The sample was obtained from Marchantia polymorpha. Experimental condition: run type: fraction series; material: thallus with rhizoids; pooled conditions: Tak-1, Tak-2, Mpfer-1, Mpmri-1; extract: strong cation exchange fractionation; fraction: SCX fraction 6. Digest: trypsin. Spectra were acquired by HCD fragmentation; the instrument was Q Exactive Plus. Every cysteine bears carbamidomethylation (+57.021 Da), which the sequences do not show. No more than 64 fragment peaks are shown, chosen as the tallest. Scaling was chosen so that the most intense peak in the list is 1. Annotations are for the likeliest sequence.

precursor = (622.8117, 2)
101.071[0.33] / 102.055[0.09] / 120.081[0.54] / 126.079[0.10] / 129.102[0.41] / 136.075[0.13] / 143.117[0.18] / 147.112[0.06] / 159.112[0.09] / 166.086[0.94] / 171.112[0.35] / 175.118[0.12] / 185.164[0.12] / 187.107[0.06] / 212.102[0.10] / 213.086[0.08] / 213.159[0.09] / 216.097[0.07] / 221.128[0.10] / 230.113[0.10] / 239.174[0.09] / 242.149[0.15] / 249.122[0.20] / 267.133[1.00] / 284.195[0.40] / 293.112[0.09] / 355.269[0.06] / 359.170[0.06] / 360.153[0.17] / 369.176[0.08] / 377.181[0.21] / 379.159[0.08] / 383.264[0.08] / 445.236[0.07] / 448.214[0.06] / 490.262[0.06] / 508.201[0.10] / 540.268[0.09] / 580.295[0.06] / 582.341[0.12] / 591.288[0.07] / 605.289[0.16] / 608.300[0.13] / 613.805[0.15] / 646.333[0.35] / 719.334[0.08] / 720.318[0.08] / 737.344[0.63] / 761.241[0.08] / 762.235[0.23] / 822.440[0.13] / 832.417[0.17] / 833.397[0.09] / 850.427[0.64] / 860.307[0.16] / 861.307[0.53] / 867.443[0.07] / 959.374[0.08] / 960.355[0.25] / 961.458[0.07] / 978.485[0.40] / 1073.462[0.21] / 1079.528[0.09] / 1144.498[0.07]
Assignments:
267.133 → y2
166.086 → y1
850.427 → b7
737.344 → b6
120.081 → immonium F
978.485 → b8
101.071 → immonium Q
377.181 → y3-H2O
249.122 → y2-H2O
832.417 → b7-H2O
242.149 → IQ internal
613.805 → precursor-H2O 2+
136.075 → immonium Y
608.300 → b5
230.113 → QT internal
508.201 → SQYE internal
212.102 → QT-H2O internal
293.112 → YE internal
102.055 → immonium E
833.397 → b7-NH3
540.268 → b9 2+
1079.528 → b9
369.176 → b6 2+
719.334 → b6-H2O
379.159 → SQY internal
720.318 → b6-NH3
445.236 → b4
216.097 → SQ internal
961.458 → b8-NH3
490.262 → y4-H2O
Interpretation: KTSQYEIQTF
Assignment confidence: firm
Mods: none
Chemical formula: C56H85N13O19
Calculated monoisotopic mass: 1243.6085 Da
Mass error: +0.3 ppm
Backbone bonds with an ion: 6 of 9
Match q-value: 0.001
Species: Marchantia polymorpha
Termini: one end was not made by the enzyme
Order not fixed by the main ion series: K1-Q4